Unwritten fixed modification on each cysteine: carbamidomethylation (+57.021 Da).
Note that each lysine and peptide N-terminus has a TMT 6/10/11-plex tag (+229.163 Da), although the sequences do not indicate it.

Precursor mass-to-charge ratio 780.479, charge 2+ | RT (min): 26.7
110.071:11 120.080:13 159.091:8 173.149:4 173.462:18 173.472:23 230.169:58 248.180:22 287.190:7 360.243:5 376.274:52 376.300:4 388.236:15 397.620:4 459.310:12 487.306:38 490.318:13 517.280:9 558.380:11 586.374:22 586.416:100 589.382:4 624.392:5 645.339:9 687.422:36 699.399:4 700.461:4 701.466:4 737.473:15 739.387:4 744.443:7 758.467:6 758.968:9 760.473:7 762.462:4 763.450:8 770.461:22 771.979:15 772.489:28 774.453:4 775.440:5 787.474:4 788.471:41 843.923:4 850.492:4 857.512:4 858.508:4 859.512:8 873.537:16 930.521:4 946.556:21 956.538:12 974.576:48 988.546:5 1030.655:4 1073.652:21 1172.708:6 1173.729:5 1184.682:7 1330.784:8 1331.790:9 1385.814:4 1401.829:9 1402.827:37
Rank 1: GTVVTTWPLK, 99%
Modified residues: only the fixed ones
Calculated monoisotopic mass: 1558.9489 Da
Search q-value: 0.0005
Protein: Alpha-mannosidase (CTHT_0067100, G0SGP6)
Neutral mass: 1558.943 Da
Order not fixed by the main ion series: P8-L9
Peak assignments:
110.071 11 ?
120.080 13 ?
159.091 8 immonium W
173.149 4 ?
173.462 18 ?
173.472 23 ?
230.169 58 tag ion
248.180 22 ?
287.190 7 b_1
360.243 5 a_2
376.274 52 y_1
376.300 4 ?
388.236 15 b_2
397.620 4 ?
459.310 12 a_3
487.306 38 b_3
490.318 13 ?
517.280 9 ?
558.380 11 a_4
586.374 22 b_4
586.416 100 y_3
589.382 4 ?
624.392 5 ?
645.339 9 ?
687.422 36 b_5
699.399 4 ?
700.461 4 ?
701.466 4 ?
737.473 15 ?
739.387 4 ?
744.443 7 ?
758.467 6 ?
758.968 9 ?
760.473 7 a_6
762.462 4 ?
763.450 8 ?
770.461 22 b_6-H2O
771.979 15 ?
772.489 28 y_4
774.453 4 ?
775.440 5 ?
787.474 4 ?
788.471 41 b_6
843.923 4 ?
850.492 4 ?
857.512 4 ?
858.508 4 ?
859.512 8 ?
873.537 16 y_5
930.521 4 ?
946.556 21 ?
956.538 12 b_7-H2O
974.576 48 y_6
988.546 5 ?
1030.655 4 ?
1073.652 21 y_7
1172.708 6 y_8
1173.729 5 ?
1184.682 7 b_9
1330.784 8 ?
1331.790 9 ?
1385.814 4 ?
1401.829 9 ?
1402.827 37 ?

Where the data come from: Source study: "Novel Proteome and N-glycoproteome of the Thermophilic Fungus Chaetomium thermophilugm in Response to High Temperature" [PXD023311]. The specimen is from Thermochaetoides thermophila. Recorded for this sample: strain: CGMCC 3.17990; material: mycelium; medium: CCM medium; time: 3 days growth; temperature: 30, 50 and 55 °C mixed in one TMT set; fraction: 11. Peptides were produced with trypsin as the protease. Mass spectrometer Q Exactive Plus, fragmentation HCD.